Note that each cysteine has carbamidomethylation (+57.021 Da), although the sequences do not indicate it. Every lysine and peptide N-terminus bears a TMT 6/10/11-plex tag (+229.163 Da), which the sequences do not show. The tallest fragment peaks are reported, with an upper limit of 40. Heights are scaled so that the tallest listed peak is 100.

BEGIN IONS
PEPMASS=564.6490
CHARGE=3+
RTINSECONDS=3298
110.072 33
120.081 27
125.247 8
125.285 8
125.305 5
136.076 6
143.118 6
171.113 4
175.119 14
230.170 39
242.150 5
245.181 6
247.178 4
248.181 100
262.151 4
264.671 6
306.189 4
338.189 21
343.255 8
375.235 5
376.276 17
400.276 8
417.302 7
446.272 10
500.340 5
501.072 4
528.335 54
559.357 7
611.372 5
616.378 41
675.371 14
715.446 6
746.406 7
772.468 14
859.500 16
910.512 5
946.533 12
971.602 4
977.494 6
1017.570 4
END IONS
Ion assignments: 175.119 -> y_1+ +R; 262.151 -> y_2+ +S; 375.235 -> y_3+ +L; 446.272 -> y_4+ +A; 559.357 -> y_5+ +L; 616.378 -> y_6+ +G; 715.446 -> y_7+ +V; 772.468 -> y_8+ +G; 859.500 -> y_9+ +S; 946.533 -> y_10+ +S; 1017.570 -> y_11+ +A; 343.255 -> b_1+ +L; 400.276 -> b_2+ +G; 528.335 -> b_3+ +Q; 675.371 -> b_4+ +M[Oxidation]; 746.406 -> b_5+ +A; 977.494 -> b_8+ +SSG; 611.372 -> b_4-CH4SO+; 500.340 -> a_3+; 143.118 -> internal GL-CO; 171.113 -> internal GL; 242.150 -> internal GLA; 230.170 -> tag ion
Leading candidate: LGQM[Oxidation]ASSGVGLALSR (0.99)
Mods: oxidation on M4 | Molecular formula: C68[13C]4H127N20[15N]O23S | Monoisotopic mass: 1690.9239 Da | Mass error: +0.8 ppm | Matched intensity: 52% | Bonds covered: 14 of 14 | Species: Gadus morhua | Precursor neutral mass: 1690.925 Da | Order taken from the database: none

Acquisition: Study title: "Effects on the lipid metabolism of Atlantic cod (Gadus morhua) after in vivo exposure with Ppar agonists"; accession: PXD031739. Taxonomy: Gadus morhua. Conditions of this sample: material: liver. Enzyme used for proteolysis: trypsin. MS2 spectra: HCD, acquired on Q Exactive.